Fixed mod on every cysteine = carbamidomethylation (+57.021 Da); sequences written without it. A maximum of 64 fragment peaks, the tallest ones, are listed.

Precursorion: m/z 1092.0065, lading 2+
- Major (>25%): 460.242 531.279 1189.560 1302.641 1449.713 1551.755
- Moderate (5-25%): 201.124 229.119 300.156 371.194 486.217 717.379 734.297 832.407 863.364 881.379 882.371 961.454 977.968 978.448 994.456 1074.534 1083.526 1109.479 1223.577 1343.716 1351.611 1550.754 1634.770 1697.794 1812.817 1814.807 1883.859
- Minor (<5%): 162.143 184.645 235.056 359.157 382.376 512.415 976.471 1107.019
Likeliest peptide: DIAADM(+15.99)TFLDLEDSVAPSEK
Estimated probability: 99%
Not ruled out: none
Modifications: oxidation on M6 | Precursor error: -0.1 ppm | Explained intensity: 86% | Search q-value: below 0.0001 | Protein's organism: Ferrimicrobium acidiphilum | Precursor neutral mass: 2181.998 Da | Order taken from the database: D1-I2, S14-V15, P17-K20
Marked peaks:
201.124	a2
229.119	b2
300.156	b3
371.194	b4
460.242	y4
486.217	b5
531.279	y5
717.379	y7
734.297	b7
832.407	y8
863.364	b8-H2O
881.379	b8
961.454	y9
994.456	b9
1074.534	y10
1109.479	b10
1189.560	y11
1302.641	y12
1351.611	b12
1449.713	y13
1550.754	y14
1551.755	y14 13C
1697.794	y15
1812.817	y16
1883.859	y17

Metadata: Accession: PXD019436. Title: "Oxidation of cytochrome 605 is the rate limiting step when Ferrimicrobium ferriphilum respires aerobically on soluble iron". The sample originates from Ferrimicrobium acidiphilum DSM 19497. Conditions of this sample: strain: DSM 19497; material: cells. Proteins were digested with trypsin. Run on Orbitrap Fusion, fragmented with HCD.